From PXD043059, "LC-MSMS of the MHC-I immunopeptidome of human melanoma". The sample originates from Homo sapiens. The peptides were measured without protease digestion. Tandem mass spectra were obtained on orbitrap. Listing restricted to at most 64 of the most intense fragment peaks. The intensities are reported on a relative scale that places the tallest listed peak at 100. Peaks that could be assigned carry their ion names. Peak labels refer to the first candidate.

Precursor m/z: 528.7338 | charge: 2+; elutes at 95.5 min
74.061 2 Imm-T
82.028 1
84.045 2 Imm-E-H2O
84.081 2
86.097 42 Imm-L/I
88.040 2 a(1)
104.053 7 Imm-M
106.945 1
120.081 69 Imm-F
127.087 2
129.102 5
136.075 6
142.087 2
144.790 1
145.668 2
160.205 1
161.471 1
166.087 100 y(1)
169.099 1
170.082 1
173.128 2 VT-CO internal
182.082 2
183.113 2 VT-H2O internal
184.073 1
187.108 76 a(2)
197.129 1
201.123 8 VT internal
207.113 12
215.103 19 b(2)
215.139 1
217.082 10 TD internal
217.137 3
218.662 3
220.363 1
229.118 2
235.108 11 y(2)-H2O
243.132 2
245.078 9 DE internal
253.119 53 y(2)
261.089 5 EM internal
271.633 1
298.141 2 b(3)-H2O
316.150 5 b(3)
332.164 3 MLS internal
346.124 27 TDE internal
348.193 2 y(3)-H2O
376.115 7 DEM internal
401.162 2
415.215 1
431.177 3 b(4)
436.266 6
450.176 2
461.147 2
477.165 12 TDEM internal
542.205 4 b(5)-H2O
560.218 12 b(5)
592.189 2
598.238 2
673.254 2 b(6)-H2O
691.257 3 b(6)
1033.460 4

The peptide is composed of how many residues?
A total of 9 residues.

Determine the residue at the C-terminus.
Phenylalanine, F.

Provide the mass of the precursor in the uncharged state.
1055.453 Da, found by subtracting 1.00728 from the m/z and multiplying the difference by 2.

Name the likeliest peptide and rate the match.
DVTDEMLSF, probability 99%

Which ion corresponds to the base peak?
m/z 166.087 is due to y(1), that is, the last residue (F), charge 1+.